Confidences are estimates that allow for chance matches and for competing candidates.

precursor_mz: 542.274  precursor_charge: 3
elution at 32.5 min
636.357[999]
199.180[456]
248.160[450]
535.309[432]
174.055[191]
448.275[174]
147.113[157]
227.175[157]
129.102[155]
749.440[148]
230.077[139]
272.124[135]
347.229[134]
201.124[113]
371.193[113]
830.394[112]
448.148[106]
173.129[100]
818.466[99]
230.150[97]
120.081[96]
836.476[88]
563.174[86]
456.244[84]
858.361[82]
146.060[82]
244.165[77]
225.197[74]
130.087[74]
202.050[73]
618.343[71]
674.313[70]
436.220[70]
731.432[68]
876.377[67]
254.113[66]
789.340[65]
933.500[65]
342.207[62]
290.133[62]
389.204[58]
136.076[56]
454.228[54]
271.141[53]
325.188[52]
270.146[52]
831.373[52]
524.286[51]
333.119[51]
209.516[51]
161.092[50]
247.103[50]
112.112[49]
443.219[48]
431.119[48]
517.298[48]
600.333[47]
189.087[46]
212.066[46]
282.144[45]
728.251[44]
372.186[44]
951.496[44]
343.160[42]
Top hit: LLDNW(diox)DSLTSTVTK
Estimated confidence: 90%
Share of listed intensity explained: 73%; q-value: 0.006; Stretches of unproven order: D3-N4
Annotated peaks: 129.102 = y1-H2O | 130.087 = y1-NH3 | 147.113 = y1 | 161.092 = internal TS-CO | 173.129 = internal SL-CO | 189.087 = internal TS | 199.180 = a2 | 201.124 = internal SL | 227.175 = b2 | 230.077 = internal DN | 230.150 = y2-H2O | 248.160 = y2 | 272.124 = internal TST-H2O | 290.133 = internal TST | 333.119 = internal NW(diox) | 343.160 = internal LDN | 347.229 = y3 | 389.204 = internal SLTS | 448.148 = internal DNW(diox) | 448.275 = y4 | 456.244 = b4 | 517.298 = y5-H2O | 535.309 = y5 | 563.174 = internal DNW(diox)D | 618.343 = y6-H2O | 636.357 = y6 | 674.313 = b5 | 731.432 = y7-H2O | 749.440 = y7 | 789.340 = b6 | 818.466 = y8-H2O | 836.476 = y8 | 858.361 = b7-H2O | 876.377 = b7 | 951.496 = y9

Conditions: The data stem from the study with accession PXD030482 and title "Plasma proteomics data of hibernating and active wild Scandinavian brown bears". Organism(s): Ursus arctos arctos. EDTA plasma denatured with deoxycholate, reduced, alkylated, 50K MWCO filtration, permeate trypsin digested, StageTip desalted; nanoLC (C18, 60 min gradient) Q Exactive HF, data-dependent top-20 HCD, positive mode. Conditions of this sample: material: blood plasma (EDTA); extract: 50K MWCO filter permeate. Enzymatic digestion was performed using trypsin. Acquired on Q Exactive HF with HCD.